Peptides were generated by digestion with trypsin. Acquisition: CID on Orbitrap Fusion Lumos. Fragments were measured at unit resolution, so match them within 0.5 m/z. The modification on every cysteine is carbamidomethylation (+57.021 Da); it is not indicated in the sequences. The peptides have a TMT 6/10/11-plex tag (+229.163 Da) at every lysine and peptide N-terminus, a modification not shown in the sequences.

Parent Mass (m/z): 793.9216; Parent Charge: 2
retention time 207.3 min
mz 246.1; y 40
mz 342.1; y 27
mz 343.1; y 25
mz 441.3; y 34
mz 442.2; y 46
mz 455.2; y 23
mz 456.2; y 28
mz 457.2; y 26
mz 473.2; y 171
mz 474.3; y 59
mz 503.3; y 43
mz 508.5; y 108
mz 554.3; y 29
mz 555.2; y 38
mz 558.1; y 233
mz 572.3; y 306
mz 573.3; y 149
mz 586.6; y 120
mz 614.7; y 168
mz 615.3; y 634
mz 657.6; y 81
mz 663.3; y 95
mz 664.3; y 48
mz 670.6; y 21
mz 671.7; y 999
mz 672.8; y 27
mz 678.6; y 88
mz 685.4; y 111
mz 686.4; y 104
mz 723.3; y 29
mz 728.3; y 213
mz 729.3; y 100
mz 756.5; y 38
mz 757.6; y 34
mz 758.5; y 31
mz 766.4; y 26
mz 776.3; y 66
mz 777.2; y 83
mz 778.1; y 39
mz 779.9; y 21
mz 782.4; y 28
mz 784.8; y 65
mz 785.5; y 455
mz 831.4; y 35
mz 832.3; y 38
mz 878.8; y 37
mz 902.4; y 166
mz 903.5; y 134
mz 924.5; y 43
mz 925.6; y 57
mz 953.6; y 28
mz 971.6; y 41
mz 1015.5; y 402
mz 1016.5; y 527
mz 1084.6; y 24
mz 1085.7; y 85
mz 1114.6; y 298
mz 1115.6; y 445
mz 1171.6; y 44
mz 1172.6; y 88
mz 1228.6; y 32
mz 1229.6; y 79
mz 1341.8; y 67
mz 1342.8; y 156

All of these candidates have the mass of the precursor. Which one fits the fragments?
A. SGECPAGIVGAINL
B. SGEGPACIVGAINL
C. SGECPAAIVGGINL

C
Looking at matched b and y ions, we get 10 for A, 8 for B and 16 for C.

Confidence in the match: 0.99
Marked peaks: y2 (246.1), y5 (473.2), y6 (572.3), y7 (685.4), y8 (756.5), y10 (924.5), y11 (1084.6), b3 (503.3), b4 (663.3), b6 (831.4), b7 (902.4), b8 (1015.5), b9 (1114.6), b10 (1171.6), b11 (1228.6), b12 (1341.8), y5-18 (455.2), y5-17 (456.2), y6-18 (554.3), y5 isotope (474.3), y6 isotope (573.3), b4 isotope (664.3)